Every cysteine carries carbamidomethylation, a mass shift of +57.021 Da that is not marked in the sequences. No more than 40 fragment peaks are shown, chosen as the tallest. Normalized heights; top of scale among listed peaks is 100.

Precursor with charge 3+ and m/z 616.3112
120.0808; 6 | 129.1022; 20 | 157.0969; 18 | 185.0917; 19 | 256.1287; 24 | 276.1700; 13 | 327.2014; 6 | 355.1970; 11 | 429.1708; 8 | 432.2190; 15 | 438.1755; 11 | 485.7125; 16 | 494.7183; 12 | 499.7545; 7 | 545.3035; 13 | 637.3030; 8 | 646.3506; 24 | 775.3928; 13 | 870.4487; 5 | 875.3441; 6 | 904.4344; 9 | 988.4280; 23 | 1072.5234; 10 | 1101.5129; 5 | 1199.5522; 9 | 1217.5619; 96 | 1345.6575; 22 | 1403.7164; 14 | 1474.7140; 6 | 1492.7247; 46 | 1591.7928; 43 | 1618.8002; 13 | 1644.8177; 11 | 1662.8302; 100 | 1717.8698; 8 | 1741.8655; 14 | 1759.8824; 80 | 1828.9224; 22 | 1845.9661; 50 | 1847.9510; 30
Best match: SPAVFKPTDEETIQER
Confidence in the match: 99%
Runners-up: none in contention
Mods: none; Theoretical neutral mass: 1845.9109 Da; Precursor mass error: +0.5 ppm; Intensity explained: 70%; Bond coverage: 11 of 15; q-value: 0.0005; Measured neutral mass: 1845.912 Da; Order taken from the database: P7-D9, Q14-R16
Assigned peaks:
m/z 1662.8302: y14+
m/z 1217.5619: y10+
m/z 1759.8824: y15+
m/z 1492.7247: y12+
m/z 1591.7928: y13+
m/z 646.3506: y5+
m/z 256.1287: b3+
m/z 1345.6575: y11+
m/z 185.0917: b2+
m/z 157.0969: a2+
m/z 432.2190: y3+
m/z 1741.8655: y15-H2O+
m/z 545.3035: y4+
m/z 276.1700: int FK
m/z 775.3928: y6+
m/z 355.1970: b4+
m/z 1644.8177: y14-H2O+
m/z 1072.5234: b10+
m/z 904.4344: y7+
m/z 1199.5522: y10-H2O+
m/z 1474.7140: y12-H2O+
m/z 327.2014: a4+
m/z 120.0808: imm F

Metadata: The sample analysed here came from Mus musculus. Experimental condition: material: CD4+ effector T cells; extract: Strep-Tactin affinity purification of PD-1 complexes. The digestion used trypsin. The instrument used was Orbitrap Fusion Lumos. Peaks come from MaxQuant's processed lists, in which most multiply charged fragments are given as 1+.